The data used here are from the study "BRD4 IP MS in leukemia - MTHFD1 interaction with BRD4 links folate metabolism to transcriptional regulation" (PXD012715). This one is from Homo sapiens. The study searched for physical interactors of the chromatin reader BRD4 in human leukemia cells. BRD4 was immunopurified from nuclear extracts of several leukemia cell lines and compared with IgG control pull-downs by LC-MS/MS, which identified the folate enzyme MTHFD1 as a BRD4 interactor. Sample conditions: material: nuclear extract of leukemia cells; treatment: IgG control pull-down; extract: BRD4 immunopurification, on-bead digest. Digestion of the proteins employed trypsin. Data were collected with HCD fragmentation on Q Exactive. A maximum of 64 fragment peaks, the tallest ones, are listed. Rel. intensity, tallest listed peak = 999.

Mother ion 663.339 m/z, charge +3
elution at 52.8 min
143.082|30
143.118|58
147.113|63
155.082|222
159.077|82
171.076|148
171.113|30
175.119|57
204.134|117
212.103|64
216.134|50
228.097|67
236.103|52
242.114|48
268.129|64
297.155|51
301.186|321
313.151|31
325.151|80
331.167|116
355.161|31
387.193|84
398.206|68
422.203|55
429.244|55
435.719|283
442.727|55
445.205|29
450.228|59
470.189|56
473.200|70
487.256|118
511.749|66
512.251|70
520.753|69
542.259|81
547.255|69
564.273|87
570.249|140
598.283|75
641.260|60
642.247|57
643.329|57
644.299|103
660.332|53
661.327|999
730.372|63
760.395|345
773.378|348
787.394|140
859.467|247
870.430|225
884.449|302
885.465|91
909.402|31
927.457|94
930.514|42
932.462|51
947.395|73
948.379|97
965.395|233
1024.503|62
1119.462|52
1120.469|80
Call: ASSKPATSGPSSAVVPNTSSR - 99%
Molecular formula: C81H138N26O32
Theoretical neutral mass: 1986.9970 Da
Matched intensity: 47%
Cleavages seen: 10 of 20
Protein match: Inositol hexakisphosphate and diphosphoinositol-pentakisphosphate kinase 2 (PPIP5K2, O43314)
Protein positions: 1202-1222
Protein's organism: Homo sapiens
Measured neutral mass: 1986.995 Da
Annotated peaks: 661.327 = y6, 760.395 = y7, 884.449 = b10, 859.467 = y8, 155.082 = internal-GP, 787.394 = b9, 331.167 = y6 2+, 644.299 = y6-NH3, 885.465 = b10 isotope, 564.273 = y5, 159.077 = b2, 520.753 = b12-H2O 2+, 228.097 = b3-H2O, 212.103 = internal-PN, 730.372 = b8, 450.228 = y4, 143.118 = internal-AV-CO, 175.119 = y1, 442.727 = b10 2+, 216.134 = internal-SK, 242.114 = internal-SGP, 313.151 = internal-PNT, 171.113 = internal-AV